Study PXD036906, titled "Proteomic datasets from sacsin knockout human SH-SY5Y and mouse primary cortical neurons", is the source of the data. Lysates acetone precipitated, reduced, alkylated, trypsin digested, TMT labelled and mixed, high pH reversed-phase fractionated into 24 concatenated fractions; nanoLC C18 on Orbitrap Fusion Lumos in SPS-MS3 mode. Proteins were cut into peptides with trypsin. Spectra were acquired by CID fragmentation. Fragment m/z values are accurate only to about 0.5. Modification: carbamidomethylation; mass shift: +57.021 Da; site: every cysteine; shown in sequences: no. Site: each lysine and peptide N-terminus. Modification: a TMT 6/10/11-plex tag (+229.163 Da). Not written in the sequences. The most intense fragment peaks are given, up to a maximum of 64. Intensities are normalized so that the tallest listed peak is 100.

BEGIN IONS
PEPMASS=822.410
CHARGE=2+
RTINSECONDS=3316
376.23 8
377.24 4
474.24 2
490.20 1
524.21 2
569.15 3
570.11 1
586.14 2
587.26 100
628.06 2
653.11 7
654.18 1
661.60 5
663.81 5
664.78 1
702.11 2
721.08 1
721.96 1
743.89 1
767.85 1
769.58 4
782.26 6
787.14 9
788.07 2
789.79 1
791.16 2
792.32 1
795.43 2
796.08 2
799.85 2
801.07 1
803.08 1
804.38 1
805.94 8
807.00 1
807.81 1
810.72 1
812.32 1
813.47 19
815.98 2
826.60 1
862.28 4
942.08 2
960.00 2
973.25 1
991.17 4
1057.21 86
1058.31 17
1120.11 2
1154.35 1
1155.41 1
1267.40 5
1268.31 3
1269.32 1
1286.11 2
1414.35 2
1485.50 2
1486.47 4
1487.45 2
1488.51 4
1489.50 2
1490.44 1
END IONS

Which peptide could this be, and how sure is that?
FFEECDPNK [99%]

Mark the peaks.
376.23 is y1; 524.21 is b2; 569.15 is y3-H2O; 587.26 is y3; 653.11 is b3; 654.18 is b3 isotope; 702.11 is y4; 782.26 is b4; 813.47 is precursor-H2O 2+; 862.28 is y5; 942.08 is b5; 991.17 is y6; 1057.21 is b6; 1058.31 is b6 isotope; 1267.40 is y8

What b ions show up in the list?
b2, b3, b4, b5 and b6.

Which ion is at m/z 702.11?
For m/z 702.11, the assignment is y4: the last 4 residues (DPNK), charge 1+.

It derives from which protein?
SPARC-like protein 1 (Sparcl1, P70663), residues 616 to 624.

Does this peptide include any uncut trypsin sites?
No site was missed.